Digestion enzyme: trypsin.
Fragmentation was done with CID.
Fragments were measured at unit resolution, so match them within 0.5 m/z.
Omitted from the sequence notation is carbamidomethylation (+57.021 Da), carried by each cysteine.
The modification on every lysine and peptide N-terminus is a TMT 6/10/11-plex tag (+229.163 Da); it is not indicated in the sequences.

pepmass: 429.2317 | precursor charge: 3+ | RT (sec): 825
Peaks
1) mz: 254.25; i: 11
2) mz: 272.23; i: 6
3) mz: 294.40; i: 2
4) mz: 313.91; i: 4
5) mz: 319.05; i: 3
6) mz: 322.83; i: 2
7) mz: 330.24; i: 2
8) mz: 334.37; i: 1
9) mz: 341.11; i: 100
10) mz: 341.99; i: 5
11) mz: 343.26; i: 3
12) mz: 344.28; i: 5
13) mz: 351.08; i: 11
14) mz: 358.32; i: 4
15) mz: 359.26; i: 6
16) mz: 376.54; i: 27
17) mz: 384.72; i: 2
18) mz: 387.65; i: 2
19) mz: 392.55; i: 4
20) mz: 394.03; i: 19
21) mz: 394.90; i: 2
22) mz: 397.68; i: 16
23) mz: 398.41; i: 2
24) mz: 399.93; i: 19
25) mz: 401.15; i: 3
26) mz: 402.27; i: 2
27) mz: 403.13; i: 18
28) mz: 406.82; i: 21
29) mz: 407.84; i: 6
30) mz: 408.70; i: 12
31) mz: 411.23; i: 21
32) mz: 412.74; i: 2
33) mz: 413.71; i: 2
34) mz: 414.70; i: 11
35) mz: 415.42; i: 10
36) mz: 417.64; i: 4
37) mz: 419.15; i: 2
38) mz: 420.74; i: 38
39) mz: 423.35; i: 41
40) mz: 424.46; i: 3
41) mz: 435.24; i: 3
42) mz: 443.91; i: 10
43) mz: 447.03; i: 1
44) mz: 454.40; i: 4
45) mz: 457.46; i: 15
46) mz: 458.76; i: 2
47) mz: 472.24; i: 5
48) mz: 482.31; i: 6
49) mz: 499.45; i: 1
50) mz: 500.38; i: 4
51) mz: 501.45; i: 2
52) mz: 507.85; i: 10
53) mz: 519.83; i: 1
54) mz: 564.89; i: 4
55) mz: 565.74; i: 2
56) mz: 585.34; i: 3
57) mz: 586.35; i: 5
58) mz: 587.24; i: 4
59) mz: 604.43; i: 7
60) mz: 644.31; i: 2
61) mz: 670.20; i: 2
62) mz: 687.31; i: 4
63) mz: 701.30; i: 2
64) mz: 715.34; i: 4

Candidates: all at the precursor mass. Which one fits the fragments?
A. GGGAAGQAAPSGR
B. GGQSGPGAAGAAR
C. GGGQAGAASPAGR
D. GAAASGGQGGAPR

Option D. How many b and y ions does each candidate match? 7 for A, 5 for B, 5 for C and 11 for D.

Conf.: 0.99
Explained peaks: 254.25 [y2-18], 272.23 [y2], 330.24 [a2], 343.26 [y3], 351.08 [b7(2+)], 358.32 [b2], 394.03 [y9(2+)], 411.23 [b3-18], 415.42 [b8(2+)], 423.35 [parent-18(3+)], 443.91 [b9(2+)], 457.46 [y5], 507.85 [b11(2+)], 585.34 [y6]